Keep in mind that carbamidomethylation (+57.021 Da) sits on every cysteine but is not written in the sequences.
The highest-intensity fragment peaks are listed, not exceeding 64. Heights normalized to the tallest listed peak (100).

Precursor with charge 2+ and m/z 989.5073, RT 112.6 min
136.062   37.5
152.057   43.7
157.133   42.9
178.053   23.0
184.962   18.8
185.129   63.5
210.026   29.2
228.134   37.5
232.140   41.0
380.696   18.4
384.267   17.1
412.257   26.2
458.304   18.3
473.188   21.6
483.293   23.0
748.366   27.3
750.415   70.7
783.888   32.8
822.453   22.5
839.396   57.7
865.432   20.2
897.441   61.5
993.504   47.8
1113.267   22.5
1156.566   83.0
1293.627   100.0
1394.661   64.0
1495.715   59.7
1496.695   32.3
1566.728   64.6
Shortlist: {"AIVQATTHYQDYELIGR": "firm"}
PTMs: none
Chemical formula: C88H136N24O28
Monoisotopic mass: 1976.9956 Da
Mass error: +2.3 ppm
Matched intensity: 73%
Bonds covered: 11 of 16
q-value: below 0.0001
Protein's organism: Staphylococcus aureus
Order not shown by the fragments: A1-I2, V3-Q4, Y12-E13, G16-R17
Fragment matches: 1293.627: y10 | 1156.566: y9 | 750.415: y6 | 1394.661: y11 | 185.129: b2 | 897.441: y15++ | 1495.715: y12 | 839.396: y14-NH3++ | 993.504: y8 | 157.133: a2 | 232.140: y2 | 228.134: internal-VQ | 783.888: y13++ | 748.366: y12++ | 412.257: b4 | 483.293: b5 | 822.453: b8 | 865.432: y7 | 458.304: y4

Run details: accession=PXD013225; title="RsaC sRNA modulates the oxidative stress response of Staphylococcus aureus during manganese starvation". Sample: Staphylococcus aureus. Cytoplasmic protein extracts from cells grown 6 h, trypsin digestion, label-free spectral count nanoLC-MS/MS (TripleTOF 5600 or Q Exactive), in triplicate. The sample: material: cytoplasmic proteins; method: label-free nanoLC-MS/MS. Digestion: trypsin.